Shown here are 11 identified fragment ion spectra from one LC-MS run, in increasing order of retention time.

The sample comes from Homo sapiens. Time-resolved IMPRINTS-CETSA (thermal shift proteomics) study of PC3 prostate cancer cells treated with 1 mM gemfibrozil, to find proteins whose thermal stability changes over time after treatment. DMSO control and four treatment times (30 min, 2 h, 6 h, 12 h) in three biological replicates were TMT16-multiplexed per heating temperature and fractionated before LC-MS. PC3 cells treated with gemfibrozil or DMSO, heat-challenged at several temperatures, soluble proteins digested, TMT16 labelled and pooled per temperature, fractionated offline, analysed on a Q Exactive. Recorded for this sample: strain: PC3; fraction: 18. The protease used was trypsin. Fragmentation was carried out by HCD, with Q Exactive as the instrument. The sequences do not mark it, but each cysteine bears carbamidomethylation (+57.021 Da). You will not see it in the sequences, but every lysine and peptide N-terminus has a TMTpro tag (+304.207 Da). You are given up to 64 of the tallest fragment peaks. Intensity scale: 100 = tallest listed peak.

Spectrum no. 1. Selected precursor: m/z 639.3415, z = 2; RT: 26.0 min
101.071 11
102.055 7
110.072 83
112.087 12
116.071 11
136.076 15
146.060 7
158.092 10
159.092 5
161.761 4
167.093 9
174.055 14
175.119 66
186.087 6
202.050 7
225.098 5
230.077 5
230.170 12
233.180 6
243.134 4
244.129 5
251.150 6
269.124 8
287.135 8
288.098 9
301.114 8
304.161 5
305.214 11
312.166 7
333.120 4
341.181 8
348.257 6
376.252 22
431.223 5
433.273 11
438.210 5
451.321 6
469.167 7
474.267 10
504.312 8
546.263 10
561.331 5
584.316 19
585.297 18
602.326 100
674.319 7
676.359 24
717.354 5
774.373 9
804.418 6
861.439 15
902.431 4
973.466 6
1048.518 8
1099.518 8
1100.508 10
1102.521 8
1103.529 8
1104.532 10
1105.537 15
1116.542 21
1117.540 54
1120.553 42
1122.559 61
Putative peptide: AQGDQGLER
Probability: 99%
Cleavages seen: 8 of 8
Protein: Cysteine sulfinic acid decarboxylase (CSAD, Q9Y600)
Position in protein: 371-379
Observed mass: 1276.668 Da
Annotated peaks:
| m/z | ion |
|---|---|
| 101.071 | immonium Q |
| 102.055 | immonium E |
| 112.087 | immonium R-NH3 |
| 158.092 | y1-NH3 |
| 175.119 | y1 |
| 287.135 | y2-NH3 |
| 301.114 | int QGD |
| 304.161 | y2 |
| 305.214 | cleaved tag |
| 348.257 | a1 |
| 376.252 | b1 |
| 474.267 | y4 |
| 504.312 | b2 |
| 561.331 | b3 |
| 584.316 | y5-H2O |
| 585.297 | y5-NH3 |
| 602.326 | y5 |
| 676.359 | b4 |
| 717.354 | y6 |
| 774.373 | y7 |
| 804.418 | b5 |
| 861.439 | b6 |
| 902.431 | y8 |

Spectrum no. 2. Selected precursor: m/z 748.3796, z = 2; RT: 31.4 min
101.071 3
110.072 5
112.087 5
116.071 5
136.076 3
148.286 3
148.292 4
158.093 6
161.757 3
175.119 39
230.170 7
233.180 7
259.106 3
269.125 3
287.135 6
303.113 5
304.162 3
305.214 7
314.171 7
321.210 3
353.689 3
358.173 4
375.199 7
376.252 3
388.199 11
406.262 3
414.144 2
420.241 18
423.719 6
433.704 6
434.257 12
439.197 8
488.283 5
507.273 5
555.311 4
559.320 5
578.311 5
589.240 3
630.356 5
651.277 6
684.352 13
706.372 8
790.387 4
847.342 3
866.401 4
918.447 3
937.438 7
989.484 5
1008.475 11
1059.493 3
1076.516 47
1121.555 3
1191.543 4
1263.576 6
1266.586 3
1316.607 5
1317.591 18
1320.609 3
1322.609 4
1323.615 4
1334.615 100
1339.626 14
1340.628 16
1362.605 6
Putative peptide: DSAQCAAIAER
Probability: 99%
Cleavages seen: 10 of 10
Protein: NudC domain-containing protein 1 (NUDCD1, Q96RS6)
Position in protein: 372-382
Observed mass: 1494.745 Da
Annotated peaks:
| m/z | ion |
|---|---|
| 101.071 | immonium Q |
| 112.087 | immonium R-NH3 |
| 158.093 | y1-NH3 |
| 175.119 | y1 |
| 287.135 | y2-NH3 |
| 303.113 | int CAA |
| 304.162 | y2 |
| 305.214 | cleaved tag |
| 314.171 | int IAE |
| 358.173 | y3-NH3 |
| 375.199 | y3 |
| 420.241 | b1 |
| 488.283 | y4 |
| 507.273 | b2 |
| 559.320 | y5 |
| 578.311 | b3 |
| 630.356 | y6 |
| 706.372 | b4 |
| 790.387 | y7 |
| 866.401 | b5 |
| 918.447 | y8 |
| 937.438 | b6 |
| 989.484 | y9 |
| 1008.475 | b7 |
| 1059.493 | y10-NH3 |
| 1076.516 | y10 |
| 1121.555 | b8 |

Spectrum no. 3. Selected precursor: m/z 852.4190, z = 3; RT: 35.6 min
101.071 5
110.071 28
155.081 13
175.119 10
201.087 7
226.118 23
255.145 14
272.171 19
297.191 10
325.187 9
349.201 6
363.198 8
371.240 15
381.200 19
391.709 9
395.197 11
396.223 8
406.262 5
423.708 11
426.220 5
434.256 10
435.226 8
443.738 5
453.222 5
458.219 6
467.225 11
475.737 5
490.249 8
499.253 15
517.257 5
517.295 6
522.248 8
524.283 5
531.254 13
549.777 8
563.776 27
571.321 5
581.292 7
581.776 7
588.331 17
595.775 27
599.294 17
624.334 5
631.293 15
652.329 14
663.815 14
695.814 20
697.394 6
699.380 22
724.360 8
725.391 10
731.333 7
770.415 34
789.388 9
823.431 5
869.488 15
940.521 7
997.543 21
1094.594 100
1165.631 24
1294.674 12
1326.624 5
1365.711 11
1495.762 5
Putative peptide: EM(ox)AHGSQEAEAPGAVAGAAEVPR
Probability: 99%
Cleavages seen: 20 of 22
Protein: NudC domain-containing protein 3 (NUDCD3, Q8IVD9)
Position in protein: 141-163
Observed mass: 2554.235 Da
Annotated peaks:
| m/z | ion |
|---|---|
| 101.071 | immonium Q |
| 110.071 | immonium H |
| 155.081 | int PG |
| 175.119 | y1 |
| 201.087 | int EA |
| 226.118 | int APG |
| 255.145 | y2-NH3 |
| 272.171 | y2 |
| 325.187 | int PGAV |
| 371.240 | y3 |
| 395.197 | b4²⁺ |
| 396.223 | int PGAVA |
| 406.262 | a1 |
| 423.708 | b5²⁺ |
| 434.256 | b1 |
| 458.219 | b6-H2O²⁺ |
| 467.225 | b6²⁺ |
| 517.295 | b2-CH4SO |
| 522.248 | b7-H2O²⁺ |
| 531.254 | b7²⁺ |
| 571.321 | y5 |
| 581.292 | b2 |
| 588.331 | b3-CH4SO |
| 595.775 | b8²⁺ |
| 624.334 | a3 |
| 631.293 | b9²⁺ |
| 652.329 | b3 |
| 695.814 | b10²⁺ |
| 699.380 | y7 |
| 725.391 | b4-CH4SO |
| 731.333 | b11²⁺ |
| 770.415 | y8 |
| 789.388 | b4 |
| 869.488 | y9 |
| 940.521 | y10 |
| 997.543 | y11 |
| 1094.594 | y12 |
| 1165.631 | y13 |
| 1294.674 | y14 |
| 1326.624 | b10-CH4SO |
| 1365.711 | y15 |

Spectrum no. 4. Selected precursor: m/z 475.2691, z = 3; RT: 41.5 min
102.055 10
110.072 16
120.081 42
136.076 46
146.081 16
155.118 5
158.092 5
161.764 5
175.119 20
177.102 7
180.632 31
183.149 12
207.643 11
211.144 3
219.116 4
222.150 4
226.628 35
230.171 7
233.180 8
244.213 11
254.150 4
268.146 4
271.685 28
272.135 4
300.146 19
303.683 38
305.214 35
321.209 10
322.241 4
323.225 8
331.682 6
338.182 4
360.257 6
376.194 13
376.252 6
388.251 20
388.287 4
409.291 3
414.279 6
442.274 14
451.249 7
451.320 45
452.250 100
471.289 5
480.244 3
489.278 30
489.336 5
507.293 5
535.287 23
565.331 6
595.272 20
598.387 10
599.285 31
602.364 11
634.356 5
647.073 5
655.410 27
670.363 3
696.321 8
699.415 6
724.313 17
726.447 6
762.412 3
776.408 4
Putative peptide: M(ox)M(ox)VAGFK
Probability: 99%
Cleavages seen: 6 of 6
Protein: Heterogeneous nuclear ribonucleoprotein U (HNRNPU, Q00839)
Position in protein: 537-543
Observed mass: 1422.785 Da
Annotated peaks:
| m/z | ion |
|---|---|
| 120.081 | immonium F |
| 305.214 | cleaved tag |
| 451.320 | y1 |
| 452.250 | b1 |
| 535.287 | b2-CH4SO |
| 598.387 | y2 |
| 599.285 | b2 |
| 634.356 | b3-CH4SO |
| 655.410 | y3 |
| 670.363 | a3 |
| 726.447 | y4 |
| 762.412 | b5-CH4SO |

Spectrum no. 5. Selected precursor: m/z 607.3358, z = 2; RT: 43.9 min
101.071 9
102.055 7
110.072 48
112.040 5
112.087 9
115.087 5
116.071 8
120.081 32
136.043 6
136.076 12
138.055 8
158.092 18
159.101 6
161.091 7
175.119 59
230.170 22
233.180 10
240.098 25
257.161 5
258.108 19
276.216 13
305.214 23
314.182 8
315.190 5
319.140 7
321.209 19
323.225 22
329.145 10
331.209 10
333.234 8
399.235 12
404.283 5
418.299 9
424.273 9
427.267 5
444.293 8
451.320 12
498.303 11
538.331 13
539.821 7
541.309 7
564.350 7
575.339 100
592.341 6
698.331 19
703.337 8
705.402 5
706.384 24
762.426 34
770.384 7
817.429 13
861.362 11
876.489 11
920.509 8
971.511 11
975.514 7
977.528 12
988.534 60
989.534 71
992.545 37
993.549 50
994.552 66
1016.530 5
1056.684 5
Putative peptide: M(ox)GFNIGVR
Probability: 99%
Cleavages seen: 5 of 7
Protein: Trafficking protein particle complex subunit 3 (TRAPPC3, O43617)
Position in protein: 47-54
Observed mass: 1212.657 Da
Annotated peaks:
| m/z | ion |
|---|---|
| 112.087 | immonium R-NH3 |
| 120.081 | immonium F |
| 158.092 | y1-NH3 |
| 175.119 | y1 |
| 257.161 | y2-NH3 |
| 305.214 | cleaved tag |
| 314.182 | y3-NH3 |
| 331.209 | y3 |
| 427.267 | y4-NH3 |
| 444.293 | y4 |
| 541.309 | y5-NH3 |
| 575.339 | p-CH4SO²⁺ |
| 592.341 | b3-CH4SO |
| 705.402 | y6 |
| 706.384 | b4-CH4SO |
| 762.426 | y7 |
| 770.384 | b4 |
| 876.489 | b6-CH4SO |

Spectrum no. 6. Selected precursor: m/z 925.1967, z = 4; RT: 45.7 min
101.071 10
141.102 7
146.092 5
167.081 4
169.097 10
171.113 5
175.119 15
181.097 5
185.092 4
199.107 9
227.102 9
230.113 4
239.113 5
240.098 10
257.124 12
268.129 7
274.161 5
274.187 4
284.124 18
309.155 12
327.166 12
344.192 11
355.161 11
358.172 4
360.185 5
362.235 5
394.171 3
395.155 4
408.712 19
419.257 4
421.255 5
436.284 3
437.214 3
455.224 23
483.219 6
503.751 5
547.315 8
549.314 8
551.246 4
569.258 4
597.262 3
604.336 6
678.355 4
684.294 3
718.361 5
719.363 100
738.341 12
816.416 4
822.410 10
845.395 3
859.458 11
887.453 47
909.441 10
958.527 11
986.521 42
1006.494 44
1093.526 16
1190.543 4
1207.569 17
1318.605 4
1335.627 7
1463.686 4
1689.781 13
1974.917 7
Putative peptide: GGQGDPAVPTQQPADPSTPEQQNSPSGSEQFVR
Probability: 99%
Cleavages seen: 22 of 32
Protein: Zinc finger protein 185 (ZNF185, O15231)
Position in protein: 496-528
Observed mass: 3696.758 Da
Annotated peaks:
| m/z | ion |
|---|---|
| 101.071 | immonium Q |
| 141.102 | int PA-CO |
| 167.081 | int PS-H2O |
| 169.097 | int PA |
| 171.113 | int AV |
| 175.119 | y1 |
| 181.097 | int PT-H2O |
| 185.092 | int PS |
| 199.107 | int PT |
| 227.102 | int PE |
| 230.113 | int TQ |
| 257.124 | int QQ |
| 274.187 | y2 |
| 284.124 | int DPA |
| 309.155 | int PTQ-H2O |
| 327.166 | int PTQ |
| 355.161 | int PEQ |
| 358.172 | int TQQ |
| 362.235 | b1 |
| 419.257 | b2 |
| 421.255 | y3 |
| 455.224 | y8²⁺ |
| 483.219 | int PEQQ |
| 503.751 | y9²⁺ |
| 547.315 | b3 |
| 549.314 | y4 |
| 569.258 | int PADPST |
| 597.262 | int PEQQN |
| 604.336 | b4 |
| 678.355 | y5 |
| 684.294 | int PEQQNS |
| 719.363 | b5 |
| 816.416 | b6 |
| 822.410 | y7 |
| 845.395 | y15²⁺ |
| 859.458 | a7 |
| 887.453 | b7 |
| 909.441 | y8 |
| 958.527 | a8 |
| 986.521 | b8 |
| 1006.494 | y9 |
| 1093.526 | y10 |
| 1190.543 | y11-NH3 |
| 1207.569 | y11 |
| 1318.605 | y12-NH3 |
| 1335.627 | y12 |
| 1463.686 | y13 |
| 1689.781 | y15 |
| 1974.917 | y18 |

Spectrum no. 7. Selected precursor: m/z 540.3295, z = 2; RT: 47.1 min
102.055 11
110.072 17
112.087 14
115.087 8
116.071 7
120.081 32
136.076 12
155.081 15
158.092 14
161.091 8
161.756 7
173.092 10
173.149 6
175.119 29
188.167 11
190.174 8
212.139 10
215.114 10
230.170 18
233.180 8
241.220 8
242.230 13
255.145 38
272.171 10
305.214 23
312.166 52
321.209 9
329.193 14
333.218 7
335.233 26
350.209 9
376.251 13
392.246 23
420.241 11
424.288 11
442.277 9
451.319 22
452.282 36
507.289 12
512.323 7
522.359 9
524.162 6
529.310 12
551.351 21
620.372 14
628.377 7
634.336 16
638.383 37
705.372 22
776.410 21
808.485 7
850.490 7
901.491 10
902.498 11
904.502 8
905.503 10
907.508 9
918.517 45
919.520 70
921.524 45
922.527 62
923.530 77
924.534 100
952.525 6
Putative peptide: FVSIGPR
Probability: 99%
Cleavages seen: 6 of 6
Protein: Nuclear factor 1 X-type (NFIX, Q14938)
Position in protein: 480-486
Observed mass: 1078.644 Da
Annotated peaks:
| m/z | ion |
|---|---|
| 112.087 | immonium R-NH3 |
| 120.081 | immonium F |
| 158.092 | y1-NH3 |
| 175.119 | y1 |
| 255.145 | y2-NH3 |
| 272.171 | y2 |
| 305.214 | cleaved tag |
| 312.166 | y3-NH3 |
| 329.193 | y3 |
| 424.288 | a1 |
| 442.277 | y4 |
| 452.282 | b1 |
| 529.310 | y5 |
| 551.351 | b2 |
| 620.372 | b3-H2O |
| 628.377 | y6 |
| 638.383 | b3 |
| 808.485 | b5 |

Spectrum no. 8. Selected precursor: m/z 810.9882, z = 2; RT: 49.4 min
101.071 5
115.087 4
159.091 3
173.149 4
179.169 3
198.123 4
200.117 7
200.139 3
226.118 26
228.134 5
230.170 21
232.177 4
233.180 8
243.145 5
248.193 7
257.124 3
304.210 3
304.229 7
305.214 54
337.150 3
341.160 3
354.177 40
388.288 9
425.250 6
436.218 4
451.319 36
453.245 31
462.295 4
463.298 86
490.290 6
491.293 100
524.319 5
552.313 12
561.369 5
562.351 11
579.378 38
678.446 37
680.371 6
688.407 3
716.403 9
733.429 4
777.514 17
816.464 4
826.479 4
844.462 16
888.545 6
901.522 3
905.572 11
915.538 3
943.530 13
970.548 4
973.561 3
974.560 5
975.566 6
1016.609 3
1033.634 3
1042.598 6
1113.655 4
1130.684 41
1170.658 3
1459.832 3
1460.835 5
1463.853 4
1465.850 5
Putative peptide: WPQQVVQK
Probability: 99%
Cleavages seen: 7 of 7
Protein: High mobility group protein HMGI-C (HMGA2, P52926)
Position in protein: 83-90
Observed mass: 1619.962 Da
Annotated peaks:
| m/z | ion |
|---|---|
| 101.071 | immonium Q |
| 159.091 | immonium W |
| 198.123 | int PQ-CO |
| 200.139 | int QV-CO |
| 226.118 | int PQ |
| 228.134 | int QV |
| 257.124 | int QQ |
| 305.214 | cleaved tag |
| 354.177 | int PQQ |
| 451.319 | y1 |
| 453.245 | int PQQV |
| 463.298 | a1 |
| 491.293 | b1 |
| 552.313 | int PQQVV |
| 561.369 | y2-H2O |
| 562.351 | y2-NH3 |
| 579.378 | y2 |
| 678.446 | y3 |
| 680.371 | int PQQVVQ |
| 688.407 | a3 |
| 716.403 | b3 |
| 777.514 | y4 |
| 816.464 | a4 |
| 844.462 | b4 |
| 888.545 | y5-NH3 |
| 905.572 | y5 |
| 915.538 | a5 |
| 943.530 | b5 |
| 1016.609 | y6-NH3 |
| 1033.634 | y6 |
| 1042.598 | b6 |
| 1113.655 | y7-NH3 |
| 1130.684 | y7 |
| 1170.658 | b7 |

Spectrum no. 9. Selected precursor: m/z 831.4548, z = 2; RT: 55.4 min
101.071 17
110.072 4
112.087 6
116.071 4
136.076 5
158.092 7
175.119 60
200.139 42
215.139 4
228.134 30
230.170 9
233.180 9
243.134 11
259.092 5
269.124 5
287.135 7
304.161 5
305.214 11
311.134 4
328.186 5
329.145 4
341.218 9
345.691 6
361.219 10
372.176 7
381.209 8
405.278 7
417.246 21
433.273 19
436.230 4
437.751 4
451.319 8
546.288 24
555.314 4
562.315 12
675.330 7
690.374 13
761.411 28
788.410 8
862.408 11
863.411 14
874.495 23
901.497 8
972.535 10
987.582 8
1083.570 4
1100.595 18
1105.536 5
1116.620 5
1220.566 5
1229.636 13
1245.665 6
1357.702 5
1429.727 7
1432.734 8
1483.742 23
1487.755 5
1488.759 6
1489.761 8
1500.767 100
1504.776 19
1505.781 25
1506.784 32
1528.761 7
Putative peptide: QEQALLEEIER
Probability: 99%
Cleavages seen: 10 of 10
Protein: Plectin (PLEC, Q15149)
Position in protein: 1387-1397
Observed mass: 1660.895 Da
Annotated peaks:
| m/z | ion |
|---|---|
| 101.071 | immonium Q |
| 112.087 | immonium R-NH3 |
| 158.092 | y1-NH3 |
| 175.119 | y1 |
| 287.135 | y2-NH3 |
| 304.161 | y2 |
| 305.214 | cleaved tag |
| 311.134 | int EQA-H2O |
| 329.145 | int EQA |
| 372.176 | int LEE |
| 405.278 | a1 |
| 417.246 | y3 |
| 433.273 | b1 |
| 546.288 | y4 |
| 562.315 | b2 |
| 675.330 | y5 |
| 690.374 | b3 |
| 761.411 | b4 |
| 788.410 | y6 |
| 874.495 | b5 |
| 901.497 | y7 |
| 972.535 | y8 |
| 987.582 | b6 |
| 1083.570 | y9-NH3 |
| 1100.595 | y9 |
| 1116.620 | b7 |
| 1229.636 | y10 |
| 1245.665 | b8 |

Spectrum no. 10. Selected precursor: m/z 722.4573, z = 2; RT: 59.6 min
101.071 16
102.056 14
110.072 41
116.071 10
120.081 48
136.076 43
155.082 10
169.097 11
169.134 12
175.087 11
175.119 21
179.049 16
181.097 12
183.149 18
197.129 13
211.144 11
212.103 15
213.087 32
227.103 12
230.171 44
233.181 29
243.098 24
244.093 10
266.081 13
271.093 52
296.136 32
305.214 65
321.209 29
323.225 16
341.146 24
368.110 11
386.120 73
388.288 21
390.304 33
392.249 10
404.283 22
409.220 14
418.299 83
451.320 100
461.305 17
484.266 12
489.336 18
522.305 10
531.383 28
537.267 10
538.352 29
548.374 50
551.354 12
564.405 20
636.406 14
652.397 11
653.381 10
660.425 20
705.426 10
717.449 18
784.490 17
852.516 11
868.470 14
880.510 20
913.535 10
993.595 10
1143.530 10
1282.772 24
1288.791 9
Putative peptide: LLEGYLK
Probability: 99%
Cleavages seen: 6 of 6
Protein: Cilia- and flagella-associated protein 36 (CFAP36, Q96G28)
Position in protein: 64-70
Observed mass: 1442.900 Da
Annotated peaks:
| m/z | ion |
|---|---|
| 102.056 | immonium E |
| 136.076 | immonium Y |
| 305.214 | cleaved tag |
| 390.304 | a1 |
| 418.299 | b1 |
| 451.320 | y1 |
| 531.383 | b2 |
| 564.405 | y2 |
| 660.425 | b3 |
| 717.449 | b4 |
| 784.490 | y4 |
| 852.516 | a5 |
| 880.510 | b5 |
| 913.535 | y5 |
| 993.595 | b6 |

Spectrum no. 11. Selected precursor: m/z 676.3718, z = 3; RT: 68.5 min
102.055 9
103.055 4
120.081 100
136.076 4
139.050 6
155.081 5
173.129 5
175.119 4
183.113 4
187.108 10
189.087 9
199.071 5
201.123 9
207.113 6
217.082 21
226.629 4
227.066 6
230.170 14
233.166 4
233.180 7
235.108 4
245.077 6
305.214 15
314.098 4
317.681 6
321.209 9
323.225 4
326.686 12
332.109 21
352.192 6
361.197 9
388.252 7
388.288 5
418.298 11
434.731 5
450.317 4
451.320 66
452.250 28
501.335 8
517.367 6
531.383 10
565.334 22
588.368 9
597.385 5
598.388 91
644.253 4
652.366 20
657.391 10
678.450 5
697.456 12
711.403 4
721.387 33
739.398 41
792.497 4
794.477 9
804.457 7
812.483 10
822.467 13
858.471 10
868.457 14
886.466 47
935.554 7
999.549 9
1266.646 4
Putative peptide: M(ox)LSSFLSEDVFK
Probability: 99%
Cleavages seen: 10 of 11
Protein: Aminopeptidase N (ANPEP, P15144)
Position in protein: 486-497
Observed mass: 2026.094 Da
Annotated peaks:
| m/z | ion |
|---|---|
| 102.055 | immonium E |
| 120.081 | immonium F |
| 173.129 | int LS-CO |
| 183.113 | int LS-H2O |
| 189.087 | int SE-CO |
| 199.071 | int SE-H2O |
| 201.123 | int LS |
| 207.113 | int SF-CO |
| 217.082 | int SE |
| 227.066 | int ED-H2O |
| 235.108 | int SF |
| 245.077 | int ED |
| 305.214 | cleaved tag |
| 314.098 | int SED-H2O |
| 332.109 | int SED |
| 451.320 | y1 |
| 452.250 | b1 |
| 501.335 | b2-CH4SO |
| 565.334 | b2 |
| 588.368 | b3-CH4SO |
| 598.388 | y2 |
| 652.366 | b3 |
| 697.456 | y3 |
| 711.403 | a4 |
| 721.387 | b4-H2O |
| 739.398 | b4 |
| 794.477 | y4-H2O |
| 812.483 | y4 |
| 822.467 | b5-CH4SO |
| 858.471 | a5 |
| 868.457 | b5-H2O |
| 886.466 | b5 |
| 935.554 | b6-CH4SO |
| 999.549 | b6 |
| 1266.646 | b9-CH4SO |